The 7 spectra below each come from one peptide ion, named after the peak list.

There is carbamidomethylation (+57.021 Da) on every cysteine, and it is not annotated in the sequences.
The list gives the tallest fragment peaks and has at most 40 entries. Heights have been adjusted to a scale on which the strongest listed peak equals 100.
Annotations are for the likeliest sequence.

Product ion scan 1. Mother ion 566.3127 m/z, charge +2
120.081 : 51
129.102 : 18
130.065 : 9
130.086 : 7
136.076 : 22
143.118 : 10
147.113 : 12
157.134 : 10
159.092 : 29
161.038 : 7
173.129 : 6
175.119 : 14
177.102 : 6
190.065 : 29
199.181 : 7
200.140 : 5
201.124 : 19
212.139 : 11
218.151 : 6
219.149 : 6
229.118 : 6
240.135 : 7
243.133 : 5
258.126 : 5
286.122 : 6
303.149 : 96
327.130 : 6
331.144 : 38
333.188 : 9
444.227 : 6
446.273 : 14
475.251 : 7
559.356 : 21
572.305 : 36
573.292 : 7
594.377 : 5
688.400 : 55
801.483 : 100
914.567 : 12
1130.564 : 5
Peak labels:
y1-H2O: 129.102
y1-NH3: 130.086
a1: 143.118
y1: 147.113
a2: 303.149
b2: 331.144
b3: 444.227
y7: 688.400
y8: 801.483
Hits: {"K[Acetyl]CLITGGNVK": 0.85}

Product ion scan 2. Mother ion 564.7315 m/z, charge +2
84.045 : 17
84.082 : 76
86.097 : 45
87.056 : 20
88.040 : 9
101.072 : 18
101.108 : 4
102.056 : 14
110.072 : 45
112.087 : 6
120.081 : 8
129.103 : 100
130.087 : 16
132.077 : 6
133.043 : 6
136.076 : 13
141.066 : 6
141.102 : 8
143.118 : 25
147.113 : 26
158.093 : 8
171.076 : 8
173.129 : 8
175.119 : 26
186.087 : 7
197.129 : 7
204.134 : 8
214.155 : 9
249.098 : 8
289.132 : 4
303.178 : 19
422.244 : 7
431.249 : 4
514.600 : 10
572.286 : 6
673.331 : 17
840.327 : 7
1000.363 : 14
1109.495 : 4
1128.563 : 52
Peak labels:
Imm-Q-NH3: 84.045
Imm-K-NH3: 84.082
Imm-D: 88.040
Imm-Q: 101.072
a1: 101.108
Imm-R-NH3: 112.087
Imm-F: 120.081
Imm-C(cam): 133.043
y1-NH3: 158.093
y1: 175.119
b2: 289.132
y2: 303.178
y6: 840.327
y7: 1000.363
Hits: {"KCFDCDQR": 0.90}

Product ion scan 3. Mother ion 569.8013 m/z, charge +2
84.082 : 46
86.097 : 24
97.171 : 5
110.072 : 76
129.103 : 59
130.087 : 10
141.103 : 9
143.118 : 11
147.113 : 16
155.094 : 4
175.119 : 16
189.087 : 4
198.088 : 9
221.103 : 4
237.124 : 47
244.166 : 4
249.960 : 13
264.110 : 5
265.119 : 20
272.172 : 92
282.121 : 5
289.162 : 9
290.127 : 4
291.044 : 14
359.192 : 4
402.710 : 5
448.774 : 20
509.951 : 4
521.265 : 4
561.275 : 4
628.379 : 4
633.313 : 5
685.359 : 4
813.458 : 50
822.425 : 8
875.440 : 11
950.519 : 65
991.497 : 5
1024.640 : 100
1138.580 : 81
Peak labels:
Imm-K-NH3: 84.082
Imm-L/I: 86.097
Imm-H: 110.072
y1-H2O: 129.103
y1-NH3: 130.087
y1: 147.113
b2: 189.087
y3: 359.192
y5: 628.379
y7: 813.458
y8: 950.519
Hits: {"STHGQLRPDK": 0.99}

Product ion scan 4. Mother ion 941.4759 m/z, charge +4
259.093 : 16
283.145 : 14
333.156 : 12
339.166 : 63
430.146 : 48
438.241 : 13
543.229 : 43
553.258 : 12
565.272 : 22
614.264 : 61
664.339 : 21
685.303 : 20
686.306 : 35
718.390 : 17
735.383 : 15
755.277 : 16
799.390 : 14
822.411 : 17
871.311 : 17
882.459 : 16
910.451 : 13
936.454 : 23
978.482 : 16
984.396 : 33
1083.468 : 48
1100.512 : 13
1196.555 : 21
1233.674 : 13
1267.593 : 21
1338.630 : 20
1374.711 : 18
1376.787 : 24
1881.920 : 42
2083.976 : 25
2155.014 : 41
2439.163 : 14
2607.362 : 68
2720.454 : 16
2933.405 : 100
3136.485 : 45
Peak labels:
y4 2+: 283.145
b3: 339.166
b4: 438.241
b5: 553.258
y4: 565.272
y5: 664.339
y6: 735.383
y7: 822.411
y8: 936.454
y12: 1374.711
y23: 2607.362
y24: 2720.454
Hits: {"[Gln->pyro-Glu]-QVQVDCACVLPAQEPHLHPLLPDLLNSAVFQDR": 0.90}

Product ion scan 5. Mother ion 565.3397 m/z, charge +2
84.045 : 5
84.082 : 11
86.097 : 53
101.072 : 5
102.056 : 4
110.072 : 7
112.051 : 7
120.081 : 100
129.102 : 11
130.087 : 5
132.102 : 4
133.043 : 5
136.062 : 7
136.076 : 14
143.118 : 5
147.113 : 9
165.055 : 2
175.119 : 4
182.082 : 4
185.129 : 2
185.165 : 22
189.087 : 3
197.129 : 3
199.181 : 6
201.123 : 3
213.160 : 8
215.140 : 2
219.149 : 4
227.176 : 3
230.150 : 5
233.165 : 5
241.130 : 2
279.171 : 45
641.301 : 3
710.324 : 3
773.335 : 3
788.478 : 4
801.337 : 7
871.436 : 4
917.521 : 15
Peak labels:
Imm-E-H2O: 84.045
Imm-K-NH3: 84.082
Imm-L/I: 86.097
Imm-E: 102.056
Imm-F: 120.081
y1-H2O: 129.102
y1-NH3: 130.087
y1: 147.113
a2: 185.165
b2: 213.160
y7: 788.478
y8: 917.521
Hits: {"LVEAGRPFIK": 0.90}

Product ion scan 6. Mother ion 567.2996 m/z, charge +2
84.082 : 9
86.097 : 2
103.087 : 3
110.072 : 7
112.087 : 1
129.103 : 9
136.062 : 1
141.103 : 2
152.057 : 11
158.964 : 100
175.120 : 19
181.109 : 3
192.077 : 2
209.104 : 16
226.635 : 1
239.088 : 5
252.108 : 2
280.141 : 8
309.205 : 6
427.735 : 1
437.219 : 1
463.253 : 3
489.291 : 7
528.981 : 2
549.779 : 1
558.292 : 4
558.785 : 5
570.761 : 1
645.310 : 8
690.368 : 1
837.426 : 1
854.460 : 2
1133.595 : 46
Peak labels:
Imm-L/I: 86.097
Imm-H: 110.072
Imm-R-NH3: 112.087
y1: 175.120
a2: 181.109
b2: 209.104
b3: 280.141
y7 2+: 427.735
internal AHLD: 437.219
y8 2+: 463.253
y4: 489.291
precursor-H2O 2+: 558.292
precursor-NH3 2+: 558.785
b6: 645.310
y7: 854.460
precursor: 1133.595
Hits: {"AHAHLDTGRR": 0.90}

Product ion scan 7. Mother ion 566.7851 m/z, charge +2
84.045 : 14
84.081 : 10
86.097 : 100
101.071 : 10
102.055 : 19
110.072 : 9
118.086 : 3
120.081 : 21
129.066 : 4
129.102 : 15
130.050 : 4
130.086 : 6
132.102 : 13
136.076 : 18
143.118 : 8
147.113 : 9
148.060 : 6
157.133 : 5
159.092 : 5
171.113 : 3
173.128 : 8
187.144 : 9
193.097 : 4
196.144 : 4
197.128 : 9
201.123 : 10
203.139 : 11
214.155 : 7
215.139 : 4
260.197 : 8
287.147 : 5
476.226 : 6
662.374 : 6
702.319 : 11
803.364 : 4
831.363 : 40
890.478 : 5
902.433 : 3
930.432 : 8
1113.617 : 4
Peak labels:
Imm-E-H2O: 84.045
Imm-L/I: 86.097
a2: 101.071
Imm-E: 102.055
b2: 129.066
y1: 132.102
y2: 203.139
a3: 214.155
b9: 930.432
Hits: {"AGIQMSEVNAL": 0.90}

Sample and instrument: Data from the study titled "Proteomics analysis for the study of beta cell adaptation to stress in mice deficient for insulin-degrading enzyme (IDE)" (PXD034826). Sample: Mus musculus. Peptides were produced with trypsin as the protease. The measurements were made on timsTOF. The software merged each recognised isotope cluster into one peak at charge 1.